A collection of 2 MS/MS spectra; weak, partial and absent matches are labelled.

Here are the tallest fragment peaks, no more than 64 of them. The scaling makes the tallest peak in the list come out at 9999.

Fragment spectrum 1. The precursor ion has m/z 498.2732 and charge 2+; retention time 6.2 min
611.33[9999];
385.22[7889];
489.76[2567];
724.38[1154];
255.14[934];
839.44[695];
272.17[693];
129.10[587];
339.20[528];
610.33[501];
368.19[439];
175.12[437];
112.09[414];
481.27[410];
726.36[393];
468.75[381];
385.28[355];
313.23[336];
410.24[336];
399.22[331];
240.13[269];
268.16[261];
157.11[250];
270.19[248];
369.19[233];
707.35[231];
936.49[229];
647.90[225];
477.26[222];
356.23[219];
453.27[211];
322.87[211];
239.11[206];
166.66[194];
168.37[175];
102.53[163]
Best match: RLDPQNPR (favoured) or RIDPQNPR (outside chance)
Mass alone cannot separate the I and L versions.
Assignments for the first candidate: R-NH3 immonium = 112.09 | y1-H2O = 157.11 | y1 = 175.12 | y2-NH3 = 255.14 | b2 = 270.19 | y2 = 272.17 | b3-NH3 = 368.19 | y3-NH3 = 369.19 | b3 = 385.22 | p-NH3²⁺ = 489.76 | b5 = 610.33 | y5 = 611.33 | b6-NH3 = 707.35 | b6 = 724.38 | y6 = 726.36 | y7 = 839.44

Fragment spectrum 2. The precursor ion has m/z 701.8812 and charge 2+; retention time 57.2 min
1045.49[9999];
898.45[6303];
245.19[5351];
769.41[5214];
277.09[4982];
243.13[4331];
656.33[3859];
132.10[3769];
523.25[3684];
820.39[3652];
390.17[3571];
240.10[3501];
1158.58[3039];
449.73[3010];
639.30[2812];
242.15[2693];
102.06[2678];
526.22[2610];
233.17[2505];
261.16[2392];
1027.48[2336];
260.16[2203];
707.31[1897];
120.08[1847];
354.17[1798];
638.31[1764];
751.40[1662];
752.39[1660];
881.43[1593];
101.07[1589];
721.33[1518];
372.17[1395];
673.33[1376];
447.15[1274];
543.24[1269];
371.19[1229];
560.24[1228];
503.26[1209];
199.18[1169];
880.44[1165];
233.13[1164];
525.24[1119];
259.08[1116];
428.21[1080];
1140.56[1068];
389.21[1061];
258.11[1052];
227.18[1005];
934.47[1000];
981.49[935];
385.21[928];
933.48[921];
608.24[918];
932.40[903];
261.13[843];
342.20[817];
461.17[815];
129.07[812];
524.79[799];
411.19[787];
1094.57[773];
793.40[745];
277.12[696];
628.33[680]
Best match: QGLEDLLEM(ox)ILL (favoured) or QGIEDLLEM(ox)ILL (outside chance)
Mass alone cannot separate the I and L versions.
Assignments for the first candidate: a1 = 101.07 | E immonium = 102.06 | y1 = 132.10 | y2-H2O = 227.18 | M(ox)I-CO internal = 233.13 | LE internal = 243.13 | y2 = 245.19 | EM(ox)-H2O internal = 259.08 | M(ox)I internal = 261.13 | EM(ox) internal = 277.09 | DLL internal = 342.20 | LEM(ox) internal = 390.17 | b4-NH3 = 411.19 | b4 = 428.21 | LLEM(ox) internal = 503.26 | b5-H2O = 525.24 | b5-NH3 = 526.22 | b5 = 543.24 | a6 = 628.33 | b6-H2O = 638.31 | b6-NH3 = 639.30 | b6 = 656.33 | b7-H2O = 751.40 | b7-NH3 = 752.39 | b7 = 769.41 | b8-H2O = 880.44 | b8-NH3 = 881.43 | b8 = 898.45 | b9-CH4SO = 981.49 | b9-H2O = 1027.48 | b9 = 1045.49 | b10-CH4SO = 1094.57 | b10-H2O = 1140.56 | b10 = 1158.58

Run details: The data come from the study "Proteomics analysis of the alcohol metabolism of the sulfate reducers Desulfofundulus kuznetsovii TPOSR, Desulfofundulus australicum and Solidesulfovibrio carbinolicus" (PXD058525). Label-free proteomics of sulfate-reducing bacteria grown on different alcohols as electron donors, with lactate as a non-alcohol control, to identify the alcohol dehydrogenases and aldehyde oxidoreductases used. Desulfofundulus kuznetsovii TPOSR was grown on methanol, ethanol, propanediols, butanol, pentanol and heptanol, with and without cobalt and vitamin B12. Desulfofundulus australicum and Solidesulfovibrio carbinolicus were grown on methanol, ethanol and lactate, in biological triplicates. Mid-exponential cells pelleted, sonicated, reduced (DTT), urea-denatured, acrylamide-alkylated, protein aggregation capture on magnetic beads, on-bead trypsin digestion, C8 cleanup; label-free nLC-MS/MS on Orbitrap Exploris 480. Sample details: organism: Desulfofundulus kuznetsovii; strain: TPOSR; material: cells; genotype: wild type; treatment: electron donor: lactate (control); dose: 20 mM; time: mid-exponential phase; setting: 55 °C. The proteins were cleaved with trypsin. Measured on Orbitrap Exploris 480 (HCD).